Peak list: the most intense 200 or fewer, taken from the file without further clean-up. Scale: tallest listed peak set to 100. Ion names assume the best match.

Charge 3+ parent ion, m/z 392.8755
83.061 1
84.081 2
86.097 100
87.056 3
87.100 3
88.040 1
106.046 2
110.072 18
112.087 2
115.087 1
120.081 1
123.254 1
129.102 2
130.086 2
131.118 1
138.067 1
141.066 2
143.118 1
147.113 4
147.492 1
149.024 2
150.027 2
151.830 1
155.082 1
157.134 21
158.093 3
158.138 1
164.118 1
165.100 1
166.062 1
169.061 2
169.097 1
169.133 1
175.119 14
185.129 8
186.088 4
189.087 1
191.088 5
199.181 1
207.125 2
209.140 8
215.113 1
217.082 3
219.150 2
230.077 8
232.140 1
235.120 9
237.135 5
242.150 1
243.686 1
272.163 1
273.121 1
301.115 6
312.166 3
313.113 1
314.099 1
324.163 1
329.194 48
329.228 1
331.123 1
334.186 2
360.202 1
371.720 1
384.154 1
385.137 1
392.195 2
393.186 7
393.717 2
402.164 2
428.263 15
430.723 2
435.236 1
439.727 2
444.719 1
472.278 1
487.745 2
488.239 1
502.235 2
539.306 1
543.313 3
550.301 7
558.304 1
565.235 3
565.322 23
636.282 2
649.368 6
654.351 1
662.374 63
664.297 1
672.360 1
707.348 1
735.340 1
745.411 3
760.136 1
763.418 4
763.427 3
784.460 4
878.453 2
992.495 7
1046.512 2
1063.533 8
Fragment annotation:
* 175.119 = y(1) +R
* 232.140 = y(2) +G
* 329.194 = y(3) +P
* 165.100 = y(3)^2+
* 428.263 = y(4) +V
* 565.322 = y(5) +H
* 662.374 = y(6) +P
* 763.418 = y(7) +T
* 878.453 = y(8) +D
* 439.727 = y(8)^2+
* 992.495 = y(9) +N
* 1063.533 = y(10) +A
* 185.129 = b(2) +LA
* 158.093 = y(1)-NH3
* 215.113 = y(2)-NH3
* 312.166 = y(3)-NH3
* 745.411 = y(7)-H2O
* 430.723 = y(8)-H2O^2+
* 487.745 = y(9)-H2O^2+
* 488.239 = y(9)-NH3^2+
* 1046.512 = y(10)-NH3
* 157.134 = a(2)
* 155.082 = internal PG
* 186.088 = internal AN
* 189.087 = internal DT-CO
* 207.125 = internal PH-CO
* 209.140 = internal HV-CO
* 217.082 = internal DT
* 230.077 = internal ND
* 235.120 = internal PH
* 237.135 = internal HV
* 301.115 = internal AND
* 313.113 = internal NDT-H2O
* 331.123 = internal NDT
* 334.186 = internal PHV
* 402.164 = internal ANDT
* 435.236 = internal TPHV
* 86.097 = imm(L/I)
* 87.056 = imm(N)
* 88.040 = imm(D)
* 110.072 = imm(H)
* 112.087 = imm(R-NH3)
* 87.100 = imm(L/I) M+1
* 158.138 = a(2) M+1
Sequences that fit:
* LANDTPHVPGR 99%
PTMs: none
Formula: C50H81N17O16
Precursor mass error: -0.0 ppm
Matched intensity: 81%
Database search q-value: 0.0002
Organism: Streptomyces rimosus

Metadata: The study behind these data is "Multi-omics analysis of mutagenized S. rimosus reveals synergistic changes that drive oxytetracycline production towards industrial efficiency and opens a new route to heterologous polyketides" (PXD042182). The sample was sourced from Streptomyces rimosus subsp. rimosus. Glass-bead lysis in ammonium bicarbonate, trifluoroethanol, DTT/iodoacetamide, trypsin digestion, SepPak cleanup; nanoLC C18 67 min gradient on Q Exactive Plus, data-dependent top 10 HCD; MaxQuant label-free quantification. Experimental condition: material: cells. Digested with trypsin. Fragment peaks have been charge-reduced to 1+ wherever their charge could be determined.